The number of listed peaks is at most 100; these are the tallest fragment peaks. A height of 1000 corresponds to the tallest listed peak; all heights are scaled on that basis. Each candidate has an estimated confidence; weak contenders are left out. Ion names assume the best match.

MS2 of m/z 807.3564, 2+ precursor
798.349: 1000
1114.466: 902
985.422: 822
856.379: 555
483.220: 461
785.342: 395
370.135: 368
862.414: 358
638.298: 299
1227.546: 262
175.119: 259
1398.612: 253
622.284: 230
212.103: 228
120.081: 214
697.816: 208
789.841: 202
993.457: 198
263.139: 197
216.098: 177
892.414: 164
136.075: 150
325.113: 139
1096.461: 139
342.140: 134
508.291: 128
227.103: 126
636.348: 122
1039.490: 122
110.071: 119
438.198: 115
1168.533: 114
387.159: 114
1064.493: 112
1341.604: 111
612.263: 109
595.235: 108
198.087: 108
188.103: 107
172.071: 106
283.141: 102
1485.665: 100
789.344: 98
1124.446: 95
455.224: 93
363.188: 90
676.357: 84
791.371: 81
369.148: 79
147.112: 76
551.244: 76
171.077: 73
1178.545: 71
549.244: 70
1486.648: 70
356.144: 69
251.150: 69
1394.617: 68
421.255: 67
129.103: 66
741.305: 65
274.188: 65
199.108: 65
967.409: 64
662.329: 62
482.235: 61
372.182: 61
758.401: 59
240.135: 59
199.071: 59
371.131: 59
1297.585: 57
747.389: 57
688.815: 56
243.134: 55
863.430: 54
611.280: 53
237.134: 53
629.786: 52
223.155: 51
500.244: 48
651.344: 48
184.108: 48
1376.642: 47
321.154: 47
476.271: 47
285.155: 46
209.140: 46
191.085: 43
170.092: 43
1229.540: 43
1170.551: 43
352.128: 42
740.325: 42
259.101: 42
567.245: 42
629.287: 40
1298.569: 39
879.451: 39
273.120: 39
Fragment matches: y(1)+ (175.119); y(2)+ (274.188); y(3)+ (421.255); y(4)+ (508.291); y(5)+ (636.348); y(6)+ (785.342); y(7)+ (856.379); y(8)+ (985.422); y(9)+ (1114.466); y(10)+ (1227.546); y(11)+ (1341.604); y(12)+ (1398.612); y(13)+ (1485.665); b(2)+ (216.098); b(3)+ (273.120); b(4)+ (387.159); b(5)+ (500.244); b(6)+ (629.287); y(8)-H2O+ (967.409); y(9)-H2O+ (1096.461); b(2)-H2O+ (198.087); b(2)-NH3+ (199.071); b(4)-H2O+ (369.148); b(4)-NH3+ (370.135); b(5)-H2O+ (482.235); b(5)-NH3+ (483.220); b(6)-H2O+ (611.280); b(6)-NH3+ (612.263); b(7)-H2O+ (740.325); b(7)-NH3+ (741.305); a(2)+ (188.103); precursor-H2O++ (798.349); int. GN (172.071); int. LE (243.134); int. GNL (285.155); imm(F) (120.081)
Matches:
* QSGNLEEAC[Methylthio]QSFVR (99%)
Modified residues: methylthio (MMTS) blocking on C9
Precursor mass error: +0.5 ppm
Backbone bonds with an ion: 13 of 13
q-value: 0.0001
Protein's organism: Rattus norvegicus
Observed mass: 1612.698 Da
Stretches of unproven order: none

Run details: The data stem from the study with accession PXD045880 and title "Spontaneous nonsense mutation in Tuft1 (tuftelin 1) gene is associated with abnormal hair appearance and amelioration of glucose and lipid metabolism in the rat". The sample was prepared from Rattus norvegicus. Recorded for this sample: strain: BXH6 recombinant inbred; material: liver; genotype: Tuft1 nonsense mutant. The digesting enzyme was trypsin. Measured on Orbitrap Exploris 480 (HCD).